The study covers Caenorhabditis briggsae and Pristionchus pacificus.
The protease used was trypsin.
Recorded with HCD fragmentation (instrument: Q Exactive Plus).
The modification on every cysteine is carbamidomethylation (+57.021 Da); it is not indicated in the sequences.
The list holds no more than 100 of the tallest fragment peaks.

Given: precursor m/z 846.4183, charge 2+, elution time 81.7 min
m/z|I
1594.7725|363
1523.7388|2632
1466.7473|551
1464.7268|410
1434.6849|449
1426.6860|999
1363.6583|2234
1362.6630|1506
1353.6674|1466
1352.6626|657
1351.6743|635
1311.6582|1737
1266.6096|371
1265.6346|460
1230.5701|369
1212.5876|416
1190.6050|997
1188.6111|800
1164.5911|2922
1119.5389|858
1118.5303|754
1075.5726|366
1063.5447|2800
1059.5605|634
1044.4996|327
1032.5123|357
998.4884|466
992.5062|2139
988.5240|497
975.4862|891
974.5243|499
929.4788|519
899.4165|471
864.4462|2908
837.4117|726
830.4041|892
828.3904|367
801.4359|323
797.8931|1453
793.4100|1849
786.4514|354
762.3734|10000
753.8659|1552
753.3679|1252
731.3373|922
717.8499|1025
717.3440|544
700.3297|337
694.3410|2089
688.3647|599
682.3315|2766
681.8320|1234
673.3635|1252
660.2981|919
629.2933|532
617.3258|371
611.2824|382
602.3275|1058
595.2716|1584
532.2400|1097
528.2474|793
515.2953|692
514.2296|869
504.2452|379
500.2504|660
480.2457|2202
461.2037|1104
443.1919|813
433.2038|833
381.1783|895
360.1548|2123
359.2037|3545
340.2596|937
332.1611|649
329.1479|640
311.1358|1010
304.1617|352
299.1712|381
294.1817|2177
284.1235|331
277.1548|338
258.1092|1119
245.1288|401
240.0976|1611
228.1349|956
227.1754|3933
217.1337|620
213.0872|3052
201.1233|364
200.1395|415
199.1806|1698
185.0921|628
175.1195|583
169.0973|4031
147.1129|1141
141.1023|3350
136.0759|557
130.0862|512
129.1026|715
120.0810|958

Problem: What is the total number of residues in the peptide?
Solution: The peptide has 16 residues.

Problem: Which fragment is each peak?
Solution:
147.1129,y1
294.1817,y2
480.2457,y4
595.2716,y5
694.3410,y6
793.4100,y7
864.4462,y8
992.5062,y9
1063.5447,y10
1164.5911,y11
1311.6582,y12
1426.6860,y13
1523.7388,y14
762.3734,y14^2+
1594.7725,y15
797.8931,y15^2+
169.0973,b2
381.1783,b4
528.2474,b5
629.2933,b6
700.3297,b7
828.3904,b8
998.4884,b10
1212.5876,b12
129.1026,y1-18
130.0862,y1-17
277.1548,y2-17
975.4862,y9-17
753.3679,y14-18^2+
753.8659,y14-17^2+
611.2824,b6-18
141.1023,a2
500.2504,a5
837.4117,precursor-18^2+
185.0921,internal PD-28
213.0872,internal PD
284.1235,internal APD
299.1712,internal QAV
360.1548,internal PDF
461.2037,internal PDFT
532.2400,internal PDFTA
660.2981,internal PDFTAQ
120.0810,imm F

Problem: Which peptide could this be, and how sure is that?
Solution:
1. PAPDFTAQAVVDGEFK	secure

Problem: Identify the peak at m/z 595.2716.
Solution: mz=595.2716; ion=y5; description=the last 5 residues (DGEFK), charge 1+